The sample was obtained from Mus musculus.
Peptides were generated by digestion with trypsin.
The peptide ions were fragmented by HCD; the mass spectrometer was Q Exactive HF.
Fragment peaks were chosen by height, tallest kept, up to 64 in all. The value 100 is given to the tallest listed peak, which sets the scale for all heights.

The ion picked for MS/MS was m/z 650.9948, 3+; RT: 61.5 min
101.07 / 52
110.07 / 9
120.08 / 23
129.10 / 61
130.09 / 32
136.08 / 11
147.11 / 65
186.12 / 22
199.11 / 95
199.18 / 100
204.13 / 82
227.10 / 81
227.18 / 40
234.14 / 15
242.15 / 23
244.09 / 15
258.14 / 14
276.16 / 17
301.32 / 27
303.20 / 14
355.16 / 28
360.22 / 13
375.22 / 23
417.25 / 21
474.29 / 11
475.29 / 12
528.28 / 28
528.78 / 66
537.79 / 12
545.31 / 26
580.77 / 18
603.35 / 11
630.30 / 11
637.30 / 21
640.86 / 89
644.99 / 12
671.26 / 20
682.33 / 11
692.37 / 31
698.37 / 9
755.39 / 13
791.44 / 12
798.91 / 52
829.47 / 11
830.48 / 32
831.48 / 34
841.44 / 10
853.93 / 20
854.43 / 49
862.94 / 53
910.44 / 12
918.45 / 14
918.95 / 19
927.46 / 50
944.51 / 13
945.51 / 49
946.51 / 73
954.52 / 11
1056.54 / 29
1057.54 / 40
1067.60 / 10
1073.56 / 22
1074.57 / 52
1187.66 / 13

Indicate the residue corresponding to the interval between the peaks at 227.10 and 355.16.
Gap of 128.06 observed, consistent with residue mass 128.06 for glutamine (Q).

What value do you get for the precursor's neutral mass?
The value is 1949.963 Da, the product of (m/z − 1.00728) and 3.

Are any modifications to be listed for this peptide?
No modification to report.

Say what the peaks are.
199.11 = a2 | 640.86 = y13(2+) | 204.13 = y2 | 227.10 = b2 | 147.11 = y1 | 129.10 = y1-H2O | 862.94 = y17(2+) | 798.91 = y16(2+) | 101.07 = imm Q | 927.46 = y18(2+) | 854.43 = y17-NH3(2+) | 130.09 = y1-NH3 | 692.37 = y8 | 355.16 = b3 | 528.28 = y7-NH3 | 120.08 = imm F | 186.12 = y2-H2O | 417.25 = y5 | 671.26 = b6 | 853.93 = y17-H2O(2+) | 918.95 = y18-NH3(2+) | 580.77 = b10(2+) | 918.45 = y18-H2O(2+) | 303.20 = y3 | 944.51 = y11-NH3 | 360.22 = y4 | 755.39 = y15(2+) | 791.44 = y9 | 644.99 = precursor-H2O(3+) | 630.30 = b11(2+) | 136.08 = imm Y | 698.37 = y14(2+)

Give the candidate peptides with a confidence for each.
PEQSNDYRVAVFGAGGVGK (99%)

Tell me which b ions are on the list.
b2, b3, b6, b10 and b11.

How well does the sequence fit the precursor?
The calculated value is m/z 650.9938, and the resulting error is +1.6 ppm.

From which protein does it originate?
GTP-binding protein Di-Ras2 (Diras2, Q5PR73), residues 2 to 20.

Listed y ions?
y1, y2, y3, y4, y5, y8, y9, y13, y14, y15, y16, y17 and y18.